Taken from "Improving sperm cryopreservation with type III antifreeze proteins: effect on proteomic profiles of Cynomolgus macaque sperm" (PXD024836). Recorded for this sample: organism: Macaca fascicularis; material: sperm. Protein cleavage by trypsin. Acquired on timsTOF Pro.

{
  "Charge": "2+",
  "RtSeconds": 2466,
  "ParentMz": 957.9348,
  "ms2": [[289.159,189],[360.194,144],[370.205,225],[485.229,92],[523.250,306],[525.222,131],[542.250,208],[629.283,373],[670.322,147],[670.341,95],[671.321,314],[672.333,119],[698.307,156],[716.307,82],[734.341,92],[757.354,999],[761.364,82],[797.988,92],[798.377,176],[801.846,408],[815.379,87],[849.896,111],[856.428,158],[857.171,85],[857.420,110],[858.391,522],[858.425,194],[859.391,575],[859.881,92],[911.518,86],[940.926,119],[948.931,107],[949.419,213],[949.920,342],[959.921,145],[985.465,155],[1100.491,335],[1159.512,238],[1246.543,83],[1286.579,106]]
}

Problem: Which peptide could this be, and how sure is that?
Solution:
#1 AQLGN(+0.98)GSSVDEVSFYANR | 0.90

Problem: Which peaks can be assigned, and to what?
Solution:
- 289.159: y2
- 360.194: y3
- 370.205: b4
- 485.229: b5
- 523.250: y4
- 525.222: b6-NH3
- 542.250: b6
- 629.283: b7
- 670.322: y5
- 698.307: b8-H2O
- 716.307: b8
- 757.354: y6
- 801.846: y15++
- 815.379: b9
- 856.428: y7
- 858.391: y16++
- 948.931: p-H2O++
- 949.419: p-NH3++
- 949.920: p-NH3++ iso1
- 985.465: y8
- 1100.491: y9
- 1286.579: y11

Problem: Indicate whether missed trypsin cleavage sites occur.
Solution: It has none.

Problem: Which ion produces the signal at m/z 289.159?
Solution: The ion at m/z 289.159 is y2, corresponding to the last 2 residues (NR), charge 1+.

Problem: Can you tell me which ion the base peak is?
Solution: The peak at m/z 757.354 is y6: the last 6 residues (SFYANR), charge 1+.

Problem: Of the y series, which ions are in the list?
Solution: y2, y3, y4, y5, y6, y7, y8, y9, y11, y15 and y16.